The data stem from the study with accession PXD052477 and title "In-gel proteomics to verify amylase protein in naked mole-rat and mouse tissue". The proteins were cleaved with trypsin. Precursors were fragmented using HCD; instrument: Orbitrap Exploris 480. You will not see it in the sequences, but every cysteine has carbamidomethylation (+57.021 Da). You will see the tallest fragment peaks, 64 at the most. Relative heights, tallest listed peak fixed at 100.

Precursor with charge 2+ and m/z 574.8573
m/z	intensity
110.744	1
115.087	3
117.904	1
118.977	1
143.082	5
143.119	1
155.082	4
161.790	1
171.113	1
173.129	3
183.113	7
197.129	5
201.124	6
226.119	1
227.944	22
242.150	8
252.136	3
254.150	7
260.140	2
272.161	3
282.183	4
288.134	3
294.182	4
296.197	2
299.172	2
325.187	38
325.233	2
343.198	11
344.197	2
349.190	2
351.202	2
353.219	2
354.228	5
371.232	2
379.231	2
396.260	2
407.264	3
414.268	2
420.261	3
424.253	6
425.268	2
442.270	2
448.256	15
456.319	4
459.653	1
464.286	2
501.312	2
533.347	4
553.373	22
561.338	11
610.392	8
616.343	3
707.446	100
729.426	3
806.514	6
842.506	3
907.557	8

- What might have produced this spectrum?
  AAVTVPGPPVIK, near certain, 99%

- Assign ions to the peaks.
  y4 (456.319) | y5 (553.373) | y6 (610.392) | y7 (707.446) | y7++ (354.228) | y8 (806.514) | y9 (907.557) | b2 (143.082) | b3 (242.150) | b4 (343.198) | b5 (442.270) | b4-H2O (325.187) | b5-H2O (424.253) | a2 (115.087) | int. AV-CO (143.119) | int. PG (155.082) | int. AV (171.113) | int. VT-CO (173.129) | int. VT-H2O (183.113) | int. VP (197.129) | int. VT (201.124) | int. PGP (252.136) | int. VPG (254.150) | int. AVT (272.161) | int. PPV (294.182) | int. PGPP (349.190) | int. VPGP (351.202) | int. AVTV (371.232) | int. PPVI (407.264) | int. PGPPV (448.256) | int. PGPPVI (561.338)